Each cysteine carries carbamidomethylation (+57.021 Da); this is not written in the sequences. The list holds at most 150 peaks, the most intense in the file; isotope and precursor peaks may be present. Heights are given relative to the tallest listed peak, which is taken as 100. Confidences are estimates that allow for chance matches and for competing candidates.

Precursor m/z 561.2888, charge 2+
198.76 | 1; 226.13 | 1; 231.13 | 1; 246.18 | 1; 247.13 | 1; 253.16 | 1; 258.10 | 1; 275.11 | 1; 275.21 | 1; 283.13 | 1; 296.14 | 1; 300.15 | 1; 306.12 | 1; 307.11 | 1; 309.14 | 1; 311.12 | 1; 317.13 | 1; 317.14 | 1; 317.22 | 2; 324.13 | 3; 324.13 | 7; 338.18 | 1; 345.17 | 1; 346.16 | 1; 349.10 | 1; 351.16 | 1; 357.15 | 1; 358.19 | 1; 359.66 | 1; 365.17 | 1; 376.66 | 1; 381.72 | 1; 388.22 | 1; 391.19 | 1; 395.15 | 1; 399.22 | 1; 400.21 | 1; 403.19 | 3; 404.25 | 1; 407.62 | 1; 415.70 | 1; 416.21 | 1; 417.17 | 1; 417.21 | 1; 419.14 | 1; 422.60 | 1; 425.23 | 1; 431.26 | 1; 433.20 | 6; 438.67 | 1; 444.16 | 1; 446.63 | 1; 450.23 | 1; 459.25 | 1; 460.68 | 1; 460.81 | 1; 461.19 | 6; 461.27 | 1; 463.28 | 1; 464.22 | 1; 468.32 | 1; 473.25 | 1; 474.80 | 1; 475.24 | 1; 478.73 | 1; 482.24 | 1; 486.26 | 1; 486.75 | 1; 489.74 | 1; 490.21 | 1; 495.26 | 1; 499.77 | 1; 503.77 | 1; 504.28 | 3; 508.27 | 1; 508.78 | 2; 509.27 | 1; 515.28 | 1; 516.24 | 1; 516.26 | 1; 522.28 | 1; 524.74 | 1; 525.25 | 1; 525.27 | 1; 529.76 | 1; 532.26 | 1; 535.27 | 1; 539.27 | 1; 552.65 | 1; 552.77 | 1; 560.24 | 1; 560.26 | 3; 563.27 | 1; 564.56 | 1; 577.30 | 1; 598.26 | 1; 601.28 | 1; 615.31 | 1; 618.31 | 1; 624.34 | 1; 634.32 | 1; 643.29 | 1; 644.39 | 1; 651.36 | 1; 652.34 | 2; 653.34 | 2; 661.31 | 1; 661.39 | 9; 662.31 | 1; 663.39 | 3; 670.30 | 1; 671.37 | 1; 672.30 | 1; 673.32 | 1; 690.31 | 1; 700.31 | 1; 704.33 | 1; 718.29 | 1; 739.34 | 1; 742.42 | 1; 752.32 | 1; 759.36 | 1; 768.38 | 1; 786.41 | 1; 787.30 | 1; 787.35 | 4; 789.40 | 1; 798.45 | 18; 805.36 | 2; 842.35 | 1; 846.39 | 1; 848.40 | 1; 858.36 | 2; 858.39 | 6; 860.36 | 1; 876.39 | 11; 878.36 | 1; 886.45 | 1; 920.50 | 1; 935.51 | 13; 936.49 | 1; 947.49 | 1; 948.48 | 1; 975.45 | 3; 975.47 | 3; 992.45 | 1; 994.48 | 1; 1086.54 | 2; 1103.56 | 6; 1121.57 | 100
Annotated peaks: 246.18 y2, 317.22 y3, 404.25 y4, 461.27 y5, 661.39 y7, 798.45 y8, 935.51 y9, 324.13 b3, 461.19 b4, 661.31 b6, 805.36 b8, 403.19 b8^2, 876.39 b9, 975.47 b10, 459.25 y9-H2O^2, 495.26 y10-NH3^2, 306.12 b3-H2O, 643.29 b6-H2O, 700.31 b7-H2O, 787.35 b8-H2O, 858.39 b9-H2O, 296.14 a3, 433.20 a4, 848.40 a9, 1121.57 precursor, 346.16 int(AHH), 475.24 int(HHVT)
Likeliest peptide: DAHHVTGSAVK
Confidence: 99%
Modified residues: none; Chemical formula: C47H76N16O16; Theoretical neutral mass: 1120.5625 Da; Share of listed intensity explained: 69%; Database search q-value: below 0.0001; Source protein: Argininosuccinate lyase (argH, Q9A683); Protein's organism: Caulobacter vibrioides; Observed mass: 1120.563 Da

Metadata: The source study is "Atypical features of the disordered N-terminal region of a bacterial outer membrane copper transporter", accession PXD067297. The biological source of the sample is Caulobacter vibrioides NA1000. Recorded for this sample: strain: NA1000; medium: PYE. Digestion: trypsin. For these measurements the instrument was timsTOF Pro.